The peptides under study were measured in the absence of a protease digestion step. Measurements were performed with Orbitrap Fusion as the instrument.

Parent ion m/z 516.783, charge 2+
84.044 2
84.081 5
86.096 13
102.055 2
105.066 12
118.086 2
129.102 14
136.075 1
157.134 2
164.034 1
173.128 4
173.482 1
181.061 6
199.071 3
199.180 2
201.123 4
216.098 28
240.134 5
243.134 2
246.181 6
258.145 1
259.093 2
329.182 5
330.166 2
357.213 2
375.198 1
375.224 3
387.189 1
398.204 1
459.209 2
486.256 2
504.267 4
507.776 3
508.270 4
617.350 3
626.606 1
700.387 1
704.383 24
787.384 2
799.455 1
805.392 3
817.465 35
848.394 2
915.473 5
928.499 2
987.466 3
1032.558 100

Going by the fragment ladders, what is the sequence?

From precursor m/z 516.783 and charge 2+, the neutral mass comes to 1031.551 Da.

y series read C-terminus first; origin at water plus a proton (19.018):
y1 118.086: +99.068 = V
y2 246.181: +128.095 = K
y3 375.224: +129.043 = E
y4 504.267: +129.043 = E
y5 617.350: +113.083 = L/I
y6 704.383: +87.033 = S
y7 817.465: +113.082 = L/I
Difference between MH+ and the last y ion: 215.09 = a gap that may be N + T, or Q + S (this step gives no order)

We read the b series from the N-terminus, starting from a proton (1.007):
b2 216.098: +215.091 = a gap that may be N + T, or Q + S (this step gives no order)
b3 329.182: +113.084 = L/I
b(n) 787.384: +458.202 = an unassigned stretch
b(n) 915.473: +128.089 = K
Last b -> MH+ - H2O (whole peptide): 99.08 = V

The steps fix (215.091 Da)LSLEEKV, where a mass stands for residues that they leave open. Mass does not tell L from I, so L stands for either.

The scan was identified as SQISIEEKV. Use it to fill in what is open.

- SQ: calculated 215.091, observed 215.091
Whole peptide: calculated 1031.550 Da, measured 1031.551.

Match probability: 99%
Labelled peaks: Imm-E-H2O 84.044 | Imm-K-NH3 84.081 | Imm-L/I 86.096 | Imm-E 102.055 | y1 118.086 | internal-IS-CO 173.128 | b2-NH3 199.071 | internal-IS 201.123 | b2 216.098 | internal-EK-H2O 240.134 | internal-IE 243.134 | y2 246.181 | internal-EK 258.145 | internal-EE 259.093 | b3 329.182 | internal-SIE 330.166 | y3-H2O 357.213 | y3 375.224 | internal-EEK 387.189 | b4-H2O 398.204 | internal-SIEE 459.209 | y4-H2O 486.256 | y4 504.267 | p-H2O^2 507.776 | p-NH3^2 508.270 | y5 617.350 | y6 704.383 | b7 787.384 | y7-H2O 799.455 | y7 817.465 | b8 915.473 | y8-NH3 928.499 | p 1032.558